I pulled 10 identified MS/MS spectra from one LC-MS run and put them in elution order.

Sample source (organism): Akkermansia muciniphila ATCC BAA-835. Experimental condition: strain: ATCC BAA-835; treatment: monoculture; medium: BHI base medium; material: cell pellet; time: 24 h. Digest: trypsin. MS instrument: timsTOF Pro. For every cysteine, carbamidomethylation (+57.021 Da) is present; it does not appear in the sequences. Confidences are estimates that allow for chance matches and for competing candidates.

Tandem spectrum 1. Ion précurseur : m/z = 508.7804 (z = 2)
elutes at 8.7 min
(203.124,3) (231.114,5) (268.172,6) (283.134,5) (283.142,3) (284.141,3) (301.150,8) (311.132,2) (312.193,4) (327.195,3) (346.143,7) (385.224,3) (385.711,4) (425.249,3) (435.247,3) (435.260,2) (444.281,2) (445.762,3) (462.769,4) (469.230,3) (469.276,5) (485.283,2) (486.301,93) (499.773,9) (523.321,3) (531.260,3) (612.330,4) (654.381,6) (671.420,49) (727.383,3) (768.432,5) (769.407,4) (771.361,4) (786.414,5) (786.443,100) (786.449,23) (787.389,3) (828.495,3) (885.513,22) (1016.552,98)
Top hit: MVDGKPTLR
Confidence: firm
Formula: C43H77N13O13S | Mass error: -2.2 ppm | Bond coverage: 4 of 8
What each peak is:
  203.124 a2
  231.114 b2
  301.150 int(DGK)
  312.193 int(PTL)
  346.143 b3
  469.276 y4-NH3
  486.301 y4
  499.773 precursor-H2O++
  531.260 b5
  654.381 y6-NH3
  671.420 y6
  768.432 y7-H2O
  769.407 y7-NH3
  786.449 y7
  885.513 y8
  1016.552 precursor

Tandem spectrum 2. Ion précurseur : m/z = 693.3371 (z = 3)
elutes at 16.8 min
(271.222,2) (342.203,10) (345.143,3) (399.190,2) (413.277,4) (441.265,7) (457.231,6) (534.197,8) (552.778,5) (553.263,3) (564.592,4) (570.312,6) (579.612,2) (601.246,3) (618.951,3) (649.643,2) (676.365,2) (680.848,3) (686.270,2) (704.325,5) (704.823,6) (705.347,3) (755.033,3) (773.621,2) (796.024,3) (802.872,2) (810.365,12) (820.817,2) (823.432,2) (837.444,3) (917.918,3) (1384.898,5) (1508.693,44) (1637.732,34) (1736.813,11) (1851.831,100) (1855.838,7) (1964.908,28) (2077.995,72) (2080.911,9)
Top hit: ILDVETSTDGSHFTLEGTR
Confidence: firm
Formula: C88H140N24O34 | Mass error: -3.3 ppm | Bond coverage: 9 of 18
What each peak is:
  342.203 b3
  413.277 a4
  441.265 b4
  457.231 int(LDVE)
  552.778 y10++
  570.312 b5
  676.365 y6
  704.325 y13++
  704.823 y13++ iso1
  810.365 y15-H2O++
  823.432 y7
  917.918 y17-NH3++
  1508.693 y14
  1637.732 y15
  1736.813 y16
  1851.831 y17
  1964.908 y18
  2077.995 precursor

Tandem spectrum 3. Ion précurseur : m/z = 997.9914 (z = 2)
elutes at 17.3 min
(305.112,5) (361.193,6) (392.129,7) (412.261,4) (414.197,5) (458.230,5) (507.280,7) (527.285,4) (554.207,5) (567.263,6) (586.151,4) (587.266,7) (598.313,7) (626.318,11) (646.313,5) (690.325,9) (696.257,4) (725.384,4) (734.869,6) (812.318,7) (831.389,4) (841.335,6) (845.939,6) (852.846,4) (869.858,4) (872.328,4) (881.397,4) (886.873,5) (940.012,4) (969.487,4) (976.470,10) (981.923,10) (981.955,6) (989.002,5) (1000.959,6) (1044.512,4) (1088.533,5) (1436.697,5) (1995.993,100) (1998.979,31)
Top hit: GIGLADPGGVNSM(ox)ALPAPDAR
Confidence: good
Formula: C84H139N25O29S | Mass error: -10.5 ppm | Bond coverage: 6 of 20
What each peak is:
  412.261 b5
  458.230 y4
  527.285 b6
  626.318 y6
  734.869 y15++
  969.487 y20++
  989.002 precursor-H2O++
  1044.512 y10

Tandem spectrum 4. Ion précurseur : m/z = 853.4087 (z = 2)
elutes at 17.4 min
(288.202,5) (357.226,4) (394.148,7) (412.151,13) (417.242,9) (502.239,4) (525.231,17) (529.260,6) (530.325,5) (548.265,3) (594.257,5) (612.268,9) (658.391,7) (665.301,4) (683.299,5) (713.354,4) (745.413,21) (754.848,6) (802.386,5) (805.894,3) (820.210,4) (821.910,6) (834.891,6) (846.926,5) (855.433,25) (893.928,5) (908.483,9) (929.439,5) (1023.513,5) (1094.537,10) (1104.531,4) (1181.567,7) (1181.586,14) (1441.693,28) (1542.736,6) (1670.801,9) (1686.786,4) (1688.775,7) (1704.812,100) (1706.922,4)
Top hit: YTM(ox)LSADYSQIELR
Confidence: firm
Formula: C74H116N18O26S | Mass error: -0.0 ppm | Bond coverage: 12 of 13
What each peak is:
  288.202 y2
  394.148 b3-H2O
  412.151 b3
  417.242 y3
  525.231 b4
  530.325 y4
  548.265 b5-CH4SO
  594.257 b5-H2O
  612.268 b5
  658.391 y5
  665.301 b6-H2O
  683.299 b6
  745.413 y6
  908.483 y7
  1023.513 y8
  1094.537 y9
  1181.586 y10
  1441.693 y12
  1542.736 y13

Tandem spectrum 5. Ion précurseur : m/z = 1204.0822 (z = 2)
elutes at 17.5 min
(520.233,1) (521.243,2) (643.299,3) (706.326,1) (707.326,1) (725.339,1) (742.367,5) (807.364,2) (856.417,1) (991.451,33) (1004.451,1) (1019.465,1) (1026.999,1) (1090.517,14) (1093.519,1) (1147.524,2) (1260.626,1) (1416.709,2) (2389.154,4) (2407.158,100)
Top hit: IENGQTVNYQAVVPSTWNSSGR
Confidence: good
Formula: C103H159N31O36 | Mass error: -2.7 ppm | Bond coverage: 10 of 21
What each peak is:
  520.233 y5
  643.299 b6
  706.326 y6
  725.339 b7-NH3
  742.367 b7
  807.364 y7
  856.417 b8
  991.451 y9
  1019.465 b9
  1090.517 y10
  1147.524 b10
  1260.626 y12
  1416.709 b13
  2407.158 precursor

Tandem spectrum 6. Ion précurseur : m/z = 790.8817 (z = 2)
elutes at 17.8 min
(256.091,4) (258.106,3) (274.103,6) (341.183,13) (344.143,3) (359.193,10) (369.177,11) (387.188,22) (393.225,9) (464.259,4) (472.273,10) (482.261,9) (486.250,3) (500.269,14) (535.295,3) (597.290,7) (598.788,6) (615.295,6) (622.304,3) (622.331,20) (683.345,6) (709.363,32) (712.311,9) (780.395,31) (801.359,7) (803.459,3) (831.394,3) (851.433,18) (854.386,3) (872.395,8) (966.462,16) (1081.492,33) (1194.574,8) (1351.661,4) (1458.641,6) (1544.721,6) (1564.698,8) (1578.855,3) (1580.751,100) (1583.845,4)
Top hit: ESGLLDDAASSAAFAR
Confidence: firm
Formula: C66H105N19O26 | Mass error: +0.7 ppm | Bond coverage: 11 of 15
What each peak is:
  256.091 b3-H2O
  258.106 int(DAA)
  274.103 b3
  344.143 int(LDD)
  359.193 a4
  369.177 b4-H2O
  387.188 b4
  393.225 y3
  464.259 y4
  472.273 a5
  482.261 b5-H2O
  500.269 b5
  535.295 y5
  597.290 b6-H2O
  615.295 b6
  622.331 y6
  709.363 y7
  712.311 b7-H2O
  780.395 y8
  801.359 b8
  851.433 y9
  854.386 b9-H2O
  872.395 b9
  966.462 y10
  1081.492 y11
  1194.574 y12
  1580.751 precursor

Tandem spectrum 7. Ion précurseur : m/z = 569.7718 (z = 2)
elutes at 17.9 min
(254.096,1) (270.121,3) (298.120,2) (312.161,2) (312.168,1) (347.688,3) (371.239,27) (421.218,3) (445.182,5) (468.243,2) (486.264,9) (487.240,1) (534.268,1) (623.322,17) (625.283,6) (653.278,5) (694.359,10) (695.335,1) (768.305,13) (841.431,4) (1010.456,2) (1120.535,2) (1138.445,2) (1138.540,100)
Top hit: (pyro)-QWFAHDPVR
Confidence: firm
Formula: C54H71N15O13 | Mass error: -5.7 ppm | Bond coverage: 5 of 8
What each peak is:
  270.121 a2
  298.120 b2
  312.168 y5++
  347.688 y6++
  371.239 y3
  421.218 y7++
  445.182 b3
  486.264 y4
  623.322 y5
  625.283 a5
  653.278 b5
  694.359 y6
  768.305 b6
  841.431 y7
  1138.540 precursor

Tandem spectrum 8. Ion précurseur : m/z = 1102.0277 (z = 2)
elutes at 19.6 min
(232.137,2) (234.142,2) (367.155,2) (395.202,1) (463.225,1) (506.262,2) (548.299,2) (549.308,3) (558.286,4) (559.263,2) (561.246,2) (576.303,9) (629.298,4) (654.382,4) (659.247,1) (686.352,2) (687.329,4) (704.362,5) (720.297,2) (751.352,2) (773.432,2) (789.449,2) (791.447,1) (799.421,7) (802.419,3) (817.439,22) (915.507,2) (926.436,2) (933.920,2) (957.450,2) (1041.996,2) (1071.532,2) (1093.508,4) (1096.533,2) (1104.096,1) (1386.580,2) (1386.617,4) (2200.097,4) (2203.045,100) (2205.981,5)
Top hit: LGYELQLPANM(ox)DNVAYYGR
Confidence: good
Formula: C98H147N25O31S | Mass error: -0.3 ppm | Bond coverage: 8 of 18
What each peak is:
  232.137 y2
  395.202 y3
  463.225 b4
  558.286 b5-H2O
  576.303 b5
  629.298 y5
  659.247 int(PANM(ox)DN)
  686.352 b6-H2O
  687.329 b6-NH3
  704.362 b6
  789.449 a7
  799.421 b7-H2O
  817.439 b7
  926.436 y16-H2O++
  957.450 y8
  1093.508 precursor-NH3++
  1386.617 y12
  2203.045 precursor

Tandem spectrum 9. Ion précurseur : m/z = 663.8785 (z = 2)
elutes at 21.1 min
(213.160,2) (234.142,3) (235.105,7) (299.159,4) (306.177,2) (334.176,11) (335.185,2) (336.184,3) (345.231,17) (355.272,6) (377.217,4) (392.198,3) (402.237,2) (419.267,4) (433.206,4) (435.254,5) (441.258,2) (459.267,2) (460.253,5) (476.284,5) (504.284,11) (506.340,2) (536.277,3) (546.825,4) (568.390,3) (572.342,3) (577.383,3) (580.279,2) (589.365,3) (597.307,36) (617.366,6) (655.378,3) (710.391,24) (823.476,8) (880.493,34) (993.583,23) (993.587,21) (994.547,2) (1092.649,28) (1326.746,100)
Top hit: AYVLGLLHDIGR
Confidence: firm
Formula: C61H99N17O16 | Mass error: -2.4 ppm | Bond coverage: 8 of 11
What each peak is:
  213.160 int(VL)
  235.105 b2
  306.177 a3
  334.176 b3
  345.231 y3
  460.253 y4
  476.284 a5
  504.284 b5
  546.825 y10++
  580.279 y5-NH3
  589.365 a6
  597.307 y5
  617.366 b6
  655.378 precursor-NH3++
  710.391 y6
  823.476 y7
  880.493 y8
  993.583 y9
  1092.649 y10
  1326.746 precursor

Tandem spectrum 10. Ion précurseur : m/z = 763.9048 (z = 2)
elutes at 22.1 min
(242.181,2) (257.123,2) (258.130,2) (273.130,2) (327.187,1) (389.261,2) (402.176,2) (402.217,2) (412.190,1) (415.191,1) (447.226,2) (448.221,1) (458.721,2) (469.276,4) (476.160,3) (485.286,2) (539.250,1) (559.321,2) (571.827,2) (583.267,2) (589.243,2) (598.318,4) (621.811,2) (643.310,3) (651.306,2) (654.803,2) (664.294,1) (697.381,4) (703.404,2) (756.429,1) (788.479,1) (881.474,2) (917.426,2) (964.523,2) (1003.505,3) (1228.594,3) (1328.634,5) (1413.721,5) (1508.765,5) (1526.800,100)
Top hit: LKCWELVEVLTH
Confidence: good
Formula: C70H111N17O19S | Mass error: -0.8 ppm | Bond coverage: 7 of 11
What each peak is:
  257.123 y2
  402.217 b3
  469.276 y4
  598.318 y5
  643.310 y10++
  697.381 y6
  1413.721 y11
  1526.800 precursor